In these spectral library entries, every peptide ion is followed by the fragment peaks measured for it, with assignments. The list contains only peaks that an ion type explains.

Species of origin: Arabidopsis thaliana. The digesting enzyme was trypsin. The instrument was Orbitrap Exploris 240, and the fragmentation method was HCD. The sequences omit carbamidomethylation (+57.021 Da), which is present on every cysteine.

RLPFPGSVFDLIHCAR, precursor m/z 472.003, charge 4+
110.072 | 7 = immonium H,
112.088 | 6 = immonium R-NH3,
120.081 | 100 = immonium F,
127.087 | 6 = b2-NH3²⁺,
175.120 | 9 = y1,
242.115 | 3 = internal PGS,
270.193 | 33 = b2,
272.128 | 3 = y4²⁺,
406.187 | 7 = y3,
486.317 | 12 = a4,
514.310 | 18 = b4,
543.248 | 12 = y4,
656.330 | 7 = y5,
884.437 | 5 = y7,
1031.507 | 4 = y8
Conf.: very high, 99%

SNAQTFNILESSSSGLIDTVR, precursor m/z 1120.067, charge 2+
120.081 | 23 = immonium F,
175.120 | 28 = y1,
201.124 | 9 = internal TV,
202.083 | 36 = b2,
230.116 | 9 = internal QT,
273.121 | 24 = b3,
274.190 | 9 = y2,
375.237 | 22 = y3,
401.179 | 13 = b4,
484.214 | 14 = b5-H2O,
490.261 | 22 = y4,
502.227 | 16 = b5,
603.353 | 11 = y5,
746.319 | 12 = b7-NH3,
773.453 | 16 = y7,
858.418 | 10 = b8-H2O,
859.395 | 17 = b8-NH3,
860.466 | 11 = y16-H2O²⁺,
876.430 | 22 = b8,
947.513 | 26 = y9,
1034.567 | 32 = y10,
1250.618 | 60 = y12,
1345.682 | 43 = y13-H2O,
1363.708 | 100 = y13,
1476.773 | 21 = y14,
1590.843 | 32 = y15,
1737.917 | 19 = y16
Conf.: very high, 99%